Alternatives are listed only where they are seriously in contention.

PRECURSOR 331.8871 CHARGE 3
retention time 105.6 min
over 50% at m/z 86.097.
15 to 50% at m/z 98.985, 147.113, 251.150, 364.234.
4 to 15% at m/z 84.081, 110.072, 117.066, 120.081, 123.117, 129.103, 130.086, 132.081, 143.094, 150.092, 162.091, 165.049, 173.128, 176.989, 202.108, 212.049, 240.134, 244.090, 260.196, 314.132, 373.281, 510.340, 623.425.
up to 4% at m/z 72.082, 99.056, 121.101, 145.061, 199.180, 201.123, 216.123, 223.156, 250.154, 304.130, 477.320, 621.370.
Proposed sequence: LGSILHLIK [99%]
Molecular formula: C47H84N12O11; Calculated mass: 992.6383 Da; Bonds covered: 5 of 8; Taxon: Caenorhabditis elegans; Neutral mass: 992.639 Da
Explained peaks:
- 84.081: imm. K-NH3
- 86.097: imm. L/I
- 110.072: imm. H
- 117.066: internal-GS-CO
- 129.103: y1-H2O
- 130.086: y1-NH3
- 145.061: internal-GS
- 147.113: y1
- 173.128: internal-SI-CO
- 201.123: internal-SI
- 223.156: internal-LH-CO
- 240.134: b3-H2O
- 251.150: internal-LH
- 260.196: y2
- 364.234: internal-ILH
- 373.281: y3
- 477.320: internal-ILHL
- 510.340: y4
- 621.370: b6
- 623.425: y5

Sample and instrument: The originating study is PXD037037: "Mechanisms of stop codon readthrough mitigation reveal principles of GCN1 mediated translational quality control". The study's record names Caenorhabditis elegans and Homo sapiens. Cleaved with trypsin. The measurements used Q Exactive HF as the mass spectrometer and HCD for fragmentation.